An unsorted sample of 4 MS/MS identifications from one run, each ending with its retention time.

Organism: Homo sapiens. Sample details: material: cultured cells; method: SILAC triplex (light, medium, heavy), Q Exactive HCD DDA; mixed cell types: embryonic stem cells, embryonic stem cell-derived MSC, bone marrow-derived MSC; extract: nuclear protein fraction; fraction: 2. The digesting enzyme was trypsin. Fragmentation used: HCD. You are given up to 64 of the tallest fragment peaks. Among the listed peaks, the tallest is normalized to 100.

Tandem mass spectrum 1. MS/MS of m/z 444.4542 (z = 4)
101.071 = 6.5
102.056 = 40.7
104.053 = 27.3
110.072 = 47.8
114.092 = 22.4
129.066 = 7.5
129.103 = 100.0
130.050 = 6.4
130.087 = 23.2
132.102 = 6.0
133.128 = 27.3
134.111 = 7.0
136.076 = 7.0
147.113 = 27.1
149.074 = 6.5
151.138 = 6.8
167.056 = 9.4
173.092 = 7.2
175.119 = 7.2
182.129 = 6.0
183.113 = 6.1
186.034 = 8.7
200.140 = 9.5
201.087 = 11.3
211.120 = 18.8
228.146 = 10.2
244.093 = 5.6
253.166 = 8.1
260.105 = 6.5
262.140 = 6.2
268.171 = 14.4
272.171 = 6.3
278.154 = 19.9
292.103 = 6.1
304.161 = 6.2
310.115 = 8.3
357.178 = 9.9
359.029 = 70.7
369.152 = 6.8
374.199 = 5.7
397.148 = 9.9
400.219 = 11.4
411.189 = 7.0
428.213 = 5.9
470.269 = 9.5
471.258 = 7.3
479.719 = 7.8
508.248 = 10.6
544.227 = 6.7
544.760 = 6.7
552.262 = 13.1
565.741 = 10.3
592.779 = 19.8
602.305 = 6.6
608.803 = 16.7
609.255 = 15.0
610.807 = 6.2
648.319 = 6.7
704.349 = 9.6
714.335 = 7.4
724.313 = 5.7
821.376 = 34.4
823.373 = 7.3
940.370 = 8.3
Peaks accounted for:
102.056 → imm(E)
104.053 → imm(M)
110.072 → imm(H)
129.103 → y1-H2O
130.087 → y1-NH3
147.113 → y1
182.129 → b2-H2O
183.113 → b2-NH3
200.140 → b2
253.166 → b3-H2O
278.154 → y2
310.115 → internal GDH
397.148 → internal SGDH
400.219 → b4
411.189 → y7++
471.258 → b5
479.719 → y8++
508.248 → y4
544.227 → internal PTDTE
565.741 → y10++
609.255 → y11++
724.313 → y6
821.376 → y7
Putative IDs:
- AKAEASSGDHPTDTEMK (prob. 0.99)
RT (min): 28.1

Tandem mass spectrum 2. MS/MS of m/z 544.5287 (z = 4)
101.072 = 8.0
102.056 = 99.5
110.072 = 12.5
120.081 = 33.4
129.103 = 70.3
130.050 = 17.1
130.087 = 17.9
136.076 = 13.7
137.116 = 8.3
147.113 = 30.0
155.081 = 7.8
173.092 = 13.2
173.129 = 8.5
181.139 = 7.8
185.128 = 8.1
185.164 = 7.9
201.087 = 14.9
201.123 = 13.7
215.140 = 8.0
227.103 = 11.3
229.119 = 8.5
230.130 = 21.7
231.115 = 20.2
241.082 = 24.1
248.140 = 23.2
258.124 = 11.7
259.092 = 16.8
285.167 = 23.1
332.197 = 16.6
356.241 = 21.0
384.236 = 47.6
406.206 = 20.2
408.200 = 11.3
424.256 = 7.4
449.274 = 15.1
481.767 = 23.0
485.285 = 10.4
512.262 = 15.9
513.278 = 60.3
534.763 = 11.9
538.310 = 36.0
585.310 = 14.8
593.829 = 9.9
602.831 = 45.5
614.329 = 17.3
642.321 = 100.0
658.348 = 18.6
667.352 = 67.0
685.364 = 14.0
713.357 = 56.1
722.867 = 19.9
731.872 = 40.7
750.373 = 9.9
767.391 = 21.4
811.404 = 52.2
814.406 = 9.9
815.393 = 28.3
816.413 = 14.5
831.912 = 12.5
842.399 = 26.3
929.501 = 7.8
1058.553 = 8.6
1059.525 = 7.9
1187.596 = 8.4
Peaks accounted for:
101.072 → imm(Q)
102.056 → imm(E)
129.103 → y1-H2O
130.087 → y1-NH3
147.113 → y1
173.092 → internal EA-CO
201.087 → internal EA
201.123 → internal VE-CO
229.119 → internal VE
241.082 → internal EE-H2O
248.140 → b4-H2O++
259.092 → internal EE
285.167 → b2
356.241 → a3
384.236 → b3
424.256 → y7++
449.274 → y4
481.767 → y8++
485.285 → a4
513.278 → b4
538.310 → y9++
593.829 → y10-H2O++
602.831 → y10++
614.329 → a5
642.321 → b5
658.348 → y11-H2O++
667.352 → y11++
685.364 → a6
713.357 → b6
722.867 → y12-H2O++
731.872 → y12++
767.391 → y13++
814.406 → a7
831.912 → y14++
842.399 → b7
Putative IDs:
- RQVEEAEEEIDRLESSKK (prob. 0.99)
RT (min): 84.6

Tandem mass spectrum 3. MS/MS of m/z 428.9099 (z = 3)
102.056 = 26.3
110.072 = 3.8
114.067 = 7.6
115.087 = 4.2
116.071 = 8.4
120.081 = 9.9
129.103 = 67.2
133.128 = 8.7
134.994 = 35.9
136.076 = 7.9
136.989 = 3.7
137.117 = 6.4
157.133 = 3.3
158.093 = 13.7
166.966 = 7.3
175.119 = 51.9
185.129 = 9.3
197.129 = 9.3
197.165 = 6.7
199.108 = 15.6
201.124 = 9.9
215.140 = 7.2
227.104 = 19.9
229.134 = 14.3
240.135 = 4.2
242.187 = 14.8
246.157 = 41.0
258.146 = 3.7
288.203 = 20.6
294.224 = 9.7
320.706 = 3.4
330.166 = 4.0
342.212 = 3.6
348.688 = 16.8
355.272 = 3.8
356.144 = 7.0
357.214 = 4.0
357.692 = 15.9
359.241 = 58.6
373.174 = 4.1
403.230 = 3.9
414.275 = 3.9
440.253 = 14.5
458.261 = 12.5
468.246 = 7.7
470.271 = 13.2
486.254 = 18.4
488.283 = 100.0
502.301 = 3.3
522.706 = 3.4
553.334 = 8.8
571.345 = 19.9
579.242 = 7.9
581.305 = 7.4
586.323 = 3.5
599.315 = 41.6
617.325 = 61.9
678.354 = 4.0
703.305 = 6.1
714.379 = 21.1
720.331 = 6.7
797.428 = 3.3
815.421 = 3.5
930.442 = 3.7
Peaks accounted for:
102.056 → imm(E)
157.133 → internal IA-CO
158.093 → y1-NH3
175.119 → y1
185.129 → internal IA
199.108 → internal TP
227.104 → internal PE
229.134 → y2-NH3
242.187 → b2
246.157 → y2
330.166 → internal LDT
342.212 → y3-NH3
348.688 → y6-H2O++
355.272 → b3
356.144 → internal PEE
357.214 → internal KLD
357.692 → y6++
359.241 → y3
458.261 → internal KLDT
470.271 → y4-H2O
488.283 → y4
553.334 → b5-H2O
571.345 → b5
586.323 → y10++
599.315 → y5-H2O
617.325 → y5
714.379 → y6
815.421 → y7
930.442 → y8
Putative IDs:
- IKLDTPEEIAR (prob. 0.99)
RT (min): 83.8

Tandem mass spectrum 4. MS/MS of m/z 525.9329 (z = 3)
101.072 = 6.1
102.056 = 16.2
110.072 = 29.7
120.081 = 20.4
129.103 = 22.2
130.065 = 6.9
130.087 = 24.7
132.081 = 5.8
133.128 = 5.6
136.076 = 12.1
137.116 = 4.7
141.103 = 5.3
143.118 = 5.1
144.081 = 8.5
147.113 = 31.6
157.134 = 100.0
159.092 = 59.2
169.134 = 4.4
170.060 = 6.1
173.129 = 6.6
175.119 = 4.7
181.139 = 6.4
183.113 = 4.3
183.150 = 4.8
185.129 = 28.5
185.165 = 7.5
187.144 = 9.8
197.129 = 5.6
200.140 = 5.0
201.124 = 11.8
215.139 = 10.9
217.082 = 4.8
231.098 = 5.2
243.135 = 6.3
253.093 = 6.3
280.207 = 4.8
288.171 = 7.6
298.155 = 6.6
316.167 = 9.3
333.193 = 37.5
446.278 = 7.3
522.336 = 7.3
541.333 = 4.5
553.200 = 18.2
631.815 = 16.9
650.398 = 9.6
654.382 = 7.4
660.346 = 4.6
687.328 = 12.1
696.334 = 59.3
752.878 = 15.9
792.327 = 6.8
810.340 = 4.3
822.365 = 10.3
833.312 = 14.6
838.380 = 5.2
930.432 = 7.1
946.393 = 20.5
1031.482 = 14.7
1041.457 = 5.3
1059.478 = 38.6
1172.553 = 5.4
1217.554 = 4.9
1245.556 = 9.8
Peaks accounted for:
102.056 → imm(E)
129.103 → y1-H2O
130.087 → y1-NH3
147.113 → y1
157.134 → a2
159.092 → imm(W)
185.129 → b2
215.139 → internal LE-CO
243.135 → internal LE
316.167 → y2-NH3
333.193 → y2
446.278 → y3
631.815 → y9++
687.328 → y10-H2O++
696.334 → y10++
752.878 → y11++
Putative IDs:
- ALEEREC(cam)ELLWK (prob. 0.99)
RT (min): 100.5